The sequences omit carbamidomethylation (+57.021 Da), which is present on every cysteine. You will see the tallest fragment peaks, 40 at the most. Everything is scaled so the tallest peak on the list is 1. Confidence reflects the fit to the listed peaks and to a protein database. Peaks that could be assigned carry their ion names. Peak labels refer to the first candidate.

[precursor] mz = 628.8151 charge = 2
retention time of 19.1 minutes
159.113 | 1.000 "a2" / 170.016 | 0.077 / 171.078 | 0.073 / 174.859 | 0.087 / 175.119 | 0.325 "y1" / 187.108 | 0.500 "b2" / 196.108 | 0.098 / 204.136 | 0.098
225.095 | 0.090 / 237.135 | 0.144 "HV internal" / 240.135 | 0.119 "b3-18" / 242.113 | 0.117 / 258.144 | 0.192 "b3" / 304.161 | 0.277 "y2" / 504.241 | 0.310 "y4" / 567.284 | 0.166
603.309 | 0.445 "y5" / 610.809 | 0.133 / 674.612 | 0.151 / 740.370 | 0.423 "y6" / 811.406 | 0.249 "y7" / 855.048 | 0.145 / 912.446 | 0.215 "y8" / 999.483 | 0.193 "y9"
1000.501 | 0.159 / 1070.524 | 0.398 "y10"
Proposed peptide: SVASTAHVAEER (confidence 99%)
PTMs: none | Chemical formula: C51H85N17O20 | Precursor mass error: -0.0 ppm | Explained intensity: 77% | Cleavages seen: 9 of 11 | Species: Madurella mycetomatis | Residues the ladder does not order: S1-V2, A9-E10

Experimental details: Source species: Madurella mycetomatis. The sample: strain: MM55; material: mycelia; treatment: iron limitation; time: 7 days; medium: iron-deplete yeast nitrogen base with glucose and glutamine, pH 6.5; extract: SDS lysate, FASP tryptic digest. The protease used was trypsin. Instrument and fragmentation method: Q Exactive, HCD.